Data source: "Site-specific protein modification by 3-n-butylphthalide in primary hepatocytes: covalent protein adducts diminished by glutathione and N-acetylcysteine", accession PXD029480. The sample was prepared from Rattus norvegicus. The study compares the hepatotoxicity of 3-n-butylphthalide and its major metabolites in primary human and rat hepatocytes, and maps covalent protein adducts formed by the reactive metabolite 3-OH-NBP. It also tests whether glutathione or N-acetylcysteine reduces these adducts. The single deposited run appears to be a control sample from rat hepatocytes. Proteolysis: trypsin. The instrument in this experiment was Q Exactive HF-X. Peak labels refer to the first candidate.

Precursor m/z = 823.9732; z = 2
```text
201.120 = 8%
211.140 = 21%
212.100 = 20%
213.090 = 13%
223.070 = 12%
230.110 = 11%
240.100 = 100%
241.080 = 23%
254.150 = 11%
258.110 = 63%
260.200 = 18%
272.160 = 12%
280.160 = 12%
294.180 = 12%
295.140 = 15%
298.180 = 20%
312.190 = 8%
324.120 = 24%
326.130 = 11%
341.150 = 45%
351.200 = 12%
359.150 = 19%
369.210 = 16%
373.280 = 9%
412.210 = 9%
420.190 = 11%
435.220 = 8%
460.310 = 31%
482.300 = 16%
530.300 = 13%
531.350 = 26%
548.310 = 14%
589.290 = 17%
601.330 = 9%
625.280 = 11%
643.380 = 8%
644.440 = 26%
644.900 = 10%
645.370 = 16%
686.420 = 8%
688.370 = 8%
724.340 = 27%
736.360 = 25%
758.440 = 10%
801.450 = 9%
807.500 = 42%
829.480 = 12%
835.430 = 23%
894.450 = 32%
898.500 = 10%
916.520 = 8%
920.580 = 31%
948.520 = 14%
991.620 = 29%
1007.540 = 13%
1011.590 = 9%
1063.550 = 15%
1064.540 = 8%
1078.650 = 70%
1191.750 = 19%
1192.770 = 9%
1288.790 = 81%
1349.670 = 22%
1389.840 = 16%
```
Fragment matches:
260.200 → y2 +IK
373.280 → y3 +L
460.310 → y4 +S
531.350 → y5 +A
644.440 → y6 +L
807.500 → y7 +Y
920.580 → y8 +L
991.620 → y9 +A
1078.650 → y10 +S
1191.750 → y11 +L
1288.790 → y12 +P
644.900 → y12(2+)
1389.840 → y13 +T
258.110 → b2 +EQ
359.150 → b3 +T
686.420 → y13-18(2+)
240.100 → b2-18
241.080 → b2-17
341.150 → b3-18
230.110 → a2
254.150 → internal LSA-18
272.160 → internal LSA
294.180 → internal TPL-18
312.190 → internal TPL
482.300 → internal PLSAL
Putative IDs:
1. EQTPLSALYLASLIK, probability 0.99
Precursor error: +1.7 ppm
Matched intensity: 57%
Protein's organism: Rattus norvegicus
Cleavage: one end was not made by the enzyme
Order not shown by the fragments: E1-Q2, I14-K15